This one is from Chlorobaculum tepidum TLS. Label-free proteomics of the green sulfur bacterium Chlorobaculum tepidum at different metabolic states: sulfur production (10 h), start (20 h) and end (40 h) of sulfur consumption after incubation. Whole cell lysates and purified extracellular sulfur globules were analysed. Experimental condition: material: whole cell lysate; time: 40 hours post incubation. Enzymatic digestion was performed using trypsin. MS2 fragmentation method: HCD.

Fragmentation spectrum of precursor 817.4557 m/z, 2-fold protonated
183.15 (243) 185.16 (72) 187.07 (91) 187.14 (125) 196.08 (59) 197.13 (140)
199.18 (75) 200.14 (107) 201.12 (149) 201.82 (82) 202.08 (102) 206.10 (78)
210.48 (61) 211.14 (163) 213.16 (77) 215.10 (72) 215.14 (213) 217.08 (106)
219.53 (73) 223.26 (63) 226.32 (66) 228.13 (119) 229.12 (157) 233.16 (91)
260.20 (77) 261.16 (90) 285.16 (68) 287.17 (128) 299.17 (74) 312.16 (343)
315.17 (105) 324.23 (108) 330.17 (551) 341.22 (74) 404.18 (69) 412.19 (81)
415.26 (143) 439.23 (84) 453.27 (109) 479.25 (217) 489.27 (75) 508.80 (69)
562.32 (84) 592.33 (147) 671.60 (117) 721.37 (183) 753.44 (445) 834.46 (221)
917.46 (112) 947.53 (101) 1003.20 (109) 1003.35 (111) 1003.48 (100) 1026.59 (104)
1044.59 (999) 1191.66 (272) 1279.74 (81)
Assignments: y(5)+ (479.25); y(6)+ (592.33); y(7)+ (721.37); y(8)+ (834.46); y(9)+ (947.53); y(10)+ (1044.59); y(11)+ (1191.66); b(2)+ (215.14); b(3)+ (330.17); y(10)-H2O+ (1026.59); b(2)-H2O+ (197.13); b(3)-H2O+ (312.16); a(2)+ (187.14); PI-CO internal (183.15); DL-CO internal (201.12); PI internal (211.14); TD internal (217.08); DL internal (229.12); LF-CO internal (233.16); LF internal (261.16); PII internal (324.23); PIIE internal (453.27)
Candidate peptides:
1. LTDLFPIIELGTSSK [high]
Mods: none | Chemical formula: C75H124N16O24 | Theoretical neutral mass: 1632.8974 Da | Share of listed intensity explained: 59% | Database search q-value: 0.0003 | Protein match: Isocitrate dehydrogenase [NADP] (icd, Q8KFH5) | Protein positions: 551-565 | Peptide ends: one end was not made by the enzyme | Order not shown by the fragments: L1-T2, G11-K15